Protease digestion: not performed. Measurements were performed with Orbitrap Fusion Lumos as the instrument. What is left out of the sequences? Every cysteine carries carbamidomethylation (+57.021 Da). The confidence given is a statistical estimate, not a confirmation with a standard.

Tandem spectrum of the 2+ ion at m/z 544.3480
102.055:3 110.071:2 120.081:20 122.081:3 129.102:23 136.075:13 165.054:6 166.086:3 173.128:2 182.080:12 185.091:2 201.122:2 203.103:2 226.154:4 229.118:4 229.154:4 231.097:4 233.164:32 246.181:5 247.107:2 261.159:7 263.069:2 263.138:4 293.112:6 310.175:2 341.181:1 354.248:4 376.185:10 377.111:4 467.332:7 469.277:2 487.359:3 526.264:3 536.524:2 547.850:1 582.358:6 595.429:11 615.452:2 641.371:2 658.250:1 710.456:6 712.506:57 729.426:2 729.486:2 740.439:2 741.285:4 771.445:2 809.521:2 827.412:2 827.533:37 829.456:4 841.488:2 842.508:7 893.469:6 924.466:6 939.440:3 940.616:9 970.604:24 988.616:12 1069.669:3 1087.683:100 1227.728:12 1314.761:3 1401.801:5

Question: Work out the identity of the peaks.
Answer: y2 +KV at 246.181 | y4 +KI at 487.359 | y5 +K at 615.452 | y6 +P at 712.506 | y7 +D at 827.533 | y8 +I at 940.616 | b2 +FI at 261.159 | b3 +D at 376.185 | b6 +PKK at 729.426 | b7 +I at 842.508 | b8 +K at 970.604 | y2-NH3 at 229.154 | y7-H2O at 809.521 | a2 at 233.164 | precursor at 1087.683 | ID-CO internal at 201.122 | PK internal at 226.154 | ID internal at 229.118 | DPK internal at 341.181 | PKK internal at 354.248 | PKKI internal at 467.332 | DPKK internal at 469.277 | PKKIK internal at 595.429 | F immonium at 120.081

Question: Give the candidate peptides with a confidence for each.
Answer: FIDPKKIKV (prob. 0.99)